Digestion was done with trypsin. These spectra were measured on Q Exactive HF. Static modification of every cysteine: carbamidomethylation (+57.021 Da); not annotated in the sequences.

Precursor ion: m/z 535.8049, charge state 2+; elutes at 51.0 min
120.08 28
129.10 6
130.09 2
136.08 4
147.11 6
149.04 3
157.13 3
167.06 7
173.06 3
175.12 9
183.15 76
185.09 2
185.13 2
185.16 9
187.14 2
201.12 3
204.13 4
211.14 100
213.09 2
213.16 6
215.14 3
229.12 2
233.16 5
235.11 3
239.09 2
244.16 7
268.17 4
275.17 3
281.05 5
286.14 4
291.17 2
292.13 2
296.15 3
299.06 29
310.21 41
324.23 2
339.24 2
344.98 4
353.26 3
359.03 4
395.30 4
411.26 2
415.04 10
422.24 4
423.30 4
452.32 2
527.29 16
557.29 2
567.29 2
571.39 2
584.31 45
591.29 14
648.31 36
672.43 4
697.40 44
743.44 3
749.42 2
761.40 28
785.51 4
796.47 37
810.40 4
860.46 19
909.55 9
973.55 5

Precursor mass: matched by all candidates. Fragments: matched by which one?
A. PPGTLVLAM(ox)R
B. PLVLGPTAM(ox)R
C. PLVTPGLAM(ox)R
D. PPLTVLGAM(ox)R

The answer is PLVLGPTAM(ox)R, option B.

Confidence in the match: high
Explained peaks: y1+ = 175.12, y5+ = 591.29, y5++ = 296.15, y6+ = 648.31, y7+ = 761.40, y8+ = 860.46, y9+ = 973.55, b2+ = 211.14, b3+ = 310.21, b4+ = 423.30, y6-CH4SO+ = 584.31, y7-CH4SO+ = 697.40, y8-CH4SO+ = 796.47, y9-CH4SO+ = 909.55, a2+ = 183.15, a4+ = 395.30, parent-NH3++ = 527.29, internal-LV-CO = 185.16, internal-LV = 213.16, internal-LGP = 268.17